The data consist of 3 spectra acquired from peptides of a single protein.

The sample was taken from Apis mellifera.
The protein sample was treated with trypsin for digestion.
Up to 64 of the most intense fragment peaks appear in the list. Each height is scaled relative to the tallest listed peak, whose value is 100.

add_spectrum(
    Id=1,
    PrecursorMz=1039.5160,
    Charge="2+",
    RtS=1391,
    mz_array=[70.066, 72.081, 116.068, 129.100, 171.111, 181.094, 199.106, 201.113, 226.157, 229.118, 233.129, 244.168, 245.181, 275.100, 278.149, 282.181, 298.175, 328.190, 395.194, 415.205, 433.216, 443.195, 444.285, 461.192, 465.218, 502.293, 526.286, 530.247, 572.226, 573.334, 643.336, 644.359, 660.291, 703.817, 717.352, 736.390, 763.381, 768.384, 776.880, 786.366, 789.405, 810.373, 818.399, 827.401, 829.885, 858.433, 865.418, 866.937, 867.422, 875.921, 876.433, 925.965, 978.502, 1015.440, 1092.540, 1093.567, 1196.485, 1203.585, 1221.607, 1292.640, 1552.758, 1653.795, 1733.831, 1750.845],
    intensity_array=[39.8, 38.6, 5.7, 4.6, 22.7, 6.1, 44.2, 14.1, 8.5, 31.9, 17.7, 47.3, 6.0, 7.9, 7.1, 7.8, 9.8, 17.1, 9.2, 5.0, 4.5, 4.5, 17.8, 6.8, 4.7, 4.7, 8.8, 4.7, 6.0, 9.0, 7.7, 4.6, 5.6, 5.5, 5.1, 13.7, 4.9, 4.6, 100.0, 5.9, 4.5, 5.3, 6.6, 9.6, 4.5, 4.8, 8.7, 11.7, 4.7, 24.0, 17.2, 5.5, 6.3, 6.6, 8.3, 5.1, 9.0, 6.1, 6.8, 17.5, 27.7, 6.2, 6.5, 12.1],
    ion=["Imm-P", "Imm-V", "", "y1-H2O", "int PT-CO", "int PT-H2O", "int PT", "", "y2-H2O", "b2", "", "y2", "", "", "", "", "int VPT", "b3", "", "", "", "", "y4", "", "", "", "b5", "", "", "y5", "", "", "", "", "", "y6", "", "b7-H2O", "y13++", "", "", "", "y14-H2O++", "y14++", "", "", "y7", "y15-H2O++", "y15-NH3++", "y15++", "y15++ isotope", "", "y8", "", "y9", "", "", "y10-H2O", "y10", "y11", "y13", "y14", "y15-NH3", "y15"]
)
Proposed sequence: IDVPTPYAENLEYESLPK
Conf.: 99%

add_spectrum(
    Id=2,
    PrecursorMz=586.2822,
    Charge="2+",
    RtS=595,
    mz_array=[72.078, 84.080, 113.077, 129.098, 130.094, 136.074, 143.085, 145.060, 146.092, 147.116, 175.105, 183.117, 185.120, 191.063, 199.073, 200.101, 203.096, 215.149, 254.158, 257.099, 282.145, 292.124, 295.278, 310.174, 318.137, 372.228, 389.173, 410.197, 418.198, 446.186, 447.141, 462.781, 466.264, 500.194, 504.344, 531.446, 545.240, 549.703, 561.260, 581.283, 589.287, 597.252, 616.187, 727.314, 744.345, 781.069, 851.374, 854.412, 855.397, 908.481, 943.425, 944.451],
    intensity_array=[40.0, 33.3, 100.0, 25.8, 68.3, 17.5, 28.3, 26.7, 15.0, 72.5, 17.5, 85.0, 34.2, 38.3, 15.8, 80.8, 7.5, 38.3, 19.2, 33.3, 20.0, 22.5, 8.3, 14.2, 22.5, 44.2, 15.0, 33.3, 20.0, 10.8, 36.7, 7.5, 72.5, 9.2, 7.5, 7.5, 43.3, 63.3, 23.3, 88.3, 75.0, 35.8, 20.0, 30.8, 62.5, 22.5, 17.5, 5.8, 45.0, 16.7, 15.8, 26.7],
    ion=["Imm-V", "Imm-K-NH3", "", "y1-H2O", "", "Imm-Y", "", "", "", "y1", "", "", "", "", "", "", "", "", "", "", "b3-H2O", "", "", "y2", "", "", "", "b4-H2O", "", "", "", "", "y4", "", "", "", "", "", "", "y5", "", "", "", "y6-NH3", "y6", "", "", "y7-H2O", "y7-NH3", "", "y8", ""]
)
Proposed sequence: EVAQYDGVYK
Conf.: 99%

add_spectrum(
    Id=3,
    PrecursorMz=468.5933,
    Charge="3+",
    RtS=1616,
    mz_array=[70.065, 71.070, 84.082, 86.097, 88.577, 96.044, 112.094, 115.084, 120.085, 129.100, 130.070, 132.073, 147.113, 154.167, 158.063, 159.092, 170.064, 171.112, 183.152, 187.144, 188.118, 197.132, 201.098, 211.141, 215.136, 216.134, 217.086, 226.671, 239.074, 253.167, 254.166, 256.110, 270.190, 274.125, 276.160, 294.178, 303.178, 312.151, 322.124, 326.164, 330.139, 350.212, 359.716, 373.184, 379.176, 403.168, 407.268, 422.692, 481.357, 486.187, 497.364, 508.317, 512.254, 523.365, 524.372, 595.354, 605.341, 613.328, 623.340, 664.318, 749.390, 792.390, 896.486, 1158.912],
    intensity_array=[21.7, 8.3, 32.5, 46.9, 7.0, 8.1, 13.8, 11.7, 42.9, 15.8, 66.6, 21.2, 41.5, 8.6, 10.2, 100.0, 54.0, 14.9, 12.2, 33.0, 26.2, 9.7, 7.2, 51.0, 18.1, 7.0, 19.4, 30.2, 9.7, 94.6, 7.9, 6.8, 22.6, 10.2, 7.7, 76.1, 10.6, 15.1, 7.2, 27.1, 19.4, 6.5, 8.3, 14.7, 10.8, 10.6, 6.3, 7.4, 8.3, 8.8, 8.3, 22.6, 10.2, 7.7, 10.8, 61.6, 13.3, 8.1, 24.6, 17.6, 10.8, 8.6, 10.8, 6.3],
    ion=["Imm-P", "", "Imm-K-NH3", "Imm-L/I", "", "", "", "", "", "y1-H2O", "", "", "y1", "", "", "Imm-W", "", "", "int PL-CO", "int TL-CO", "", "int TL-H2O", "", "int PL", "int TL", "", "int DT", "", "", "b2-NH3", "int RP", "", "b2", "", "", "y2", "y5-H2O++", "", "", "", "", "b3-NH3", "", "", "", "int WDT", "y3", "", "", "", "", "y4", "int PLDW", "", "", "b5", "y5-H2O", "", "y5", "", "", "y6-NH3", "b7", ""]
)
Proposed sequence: LRPLDWDTLFK
Conf.: 99%

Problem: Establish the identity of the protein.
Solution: Pyruvate dehydrogenase E1 component subunit beta (LOC412522, A0A7M7RBA3).

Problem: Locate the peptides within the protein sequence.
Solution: EVAQYDGVYK (56-65), LRPLDWDTLFK (268-278), IDVPTPYAENLEYESLPK (325-342).

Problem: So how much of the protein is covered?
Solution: Sequence coverage is 11% (39 of 359 residues).